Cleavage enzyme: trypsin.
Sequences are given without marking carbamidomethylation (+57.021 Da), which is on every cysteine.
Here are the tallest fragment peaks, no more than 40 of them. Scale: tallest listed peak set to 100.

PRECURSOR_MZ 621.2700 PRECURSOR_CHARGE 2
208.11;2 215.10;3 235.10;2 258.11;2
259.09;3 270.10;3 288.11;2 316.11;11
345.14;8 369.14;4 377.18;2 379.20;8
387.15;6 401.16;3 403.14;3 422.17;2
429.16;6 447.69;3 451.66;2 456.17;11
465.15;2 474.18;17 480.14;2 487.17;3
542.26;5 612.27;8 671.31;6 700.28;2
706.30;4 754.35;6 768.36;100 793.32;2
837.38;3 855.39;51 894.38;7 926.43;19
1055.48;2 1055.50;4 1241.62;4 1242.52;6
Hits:
  GEEASPEYFGR (firm)
PTMs: none
Molecular formula: C54H76N14O20
Precursor mass error: -8.5 ppm
Share of listed intensity explained: 76%
Backbone bonds with an ion: 7 of 10
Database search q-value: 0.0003
Neutral mass: 1240.525 Da
Termini: one end was not made by the enzyme
Order taken from the database: G1-E2, F9-R11
Fragment annotation: 259.09 internal EE; 288.11 a3; 316.11 b3; 369.14 b4-18; 379.20 y3; 387.15 b4; 456.17 b5-18; 474.18 b5; 542.26 y4; 612.27 prec-18(2+); 671.31 y5; 700.28 b7; 768.36 y6; 837.38 y7-18; 855.39 y7; 926.43 y8; 1055.48 y9